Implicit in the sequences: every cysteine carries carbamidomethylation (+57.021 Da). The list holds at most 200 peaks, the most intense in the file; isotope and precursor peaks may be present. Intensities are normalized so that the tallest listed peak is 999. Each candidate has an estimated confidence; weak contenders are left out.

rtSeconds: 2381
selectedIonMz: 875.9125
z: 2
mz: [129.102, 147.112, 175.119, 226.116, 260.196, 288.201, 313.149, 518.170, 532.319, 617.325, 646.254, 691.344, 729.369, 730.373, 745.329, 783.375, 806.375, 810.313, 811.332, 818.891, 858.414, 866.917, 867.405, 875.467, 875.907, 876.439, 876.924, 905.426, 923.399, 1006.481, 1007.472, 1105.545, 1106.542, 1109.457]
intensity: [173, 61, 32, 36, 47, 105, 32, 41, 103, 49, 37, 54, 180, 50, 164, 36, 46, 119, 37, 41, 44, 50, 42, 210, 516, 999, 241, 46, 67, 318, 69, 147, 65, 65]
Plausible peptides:
* DATDDKVTVDCAEAIK, 0.99
Mods: only the fixed ones; Formula: C71H119N19O30S; Monoisotopic mass: 1749.8091 Da; Error: +0.8 ppm; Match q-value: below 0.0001; Protein: Isocitrate dehydrogenase [NADP] (A0A7M7GAJ9); Residues: 120-135; Organism: Nasonia vitripennis; Neutral mass: 1749.810 Da; Stretches of unproven order: D1-D5, C11-A14
What each peak is: 875.907 -> parent++, 1006.481 -> y9+, 129.102 -> y1-H2O+, 745.329 -> b7+, 1105.545 -> y10+, 1106.542 -> y10+ isotope, 147.112 -> y1+, 691.344 -> y6+, 866.917 -> parent-H2O++, 617.325 -> y11++, 260.196 -> y2+, 905.426 -> y8+, 806.375 -> y7+, 867.405 -> parent-NH3++, 518.170 -> b5+, 646.254 -> b6+

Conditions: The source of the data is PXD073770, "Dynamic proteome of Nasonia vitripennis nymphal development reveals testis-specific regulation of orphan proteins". The sample analysed here came from Nasonia vitripennis. For digestion, trypsin was used. Spectra were acquired on Q Exactive HF.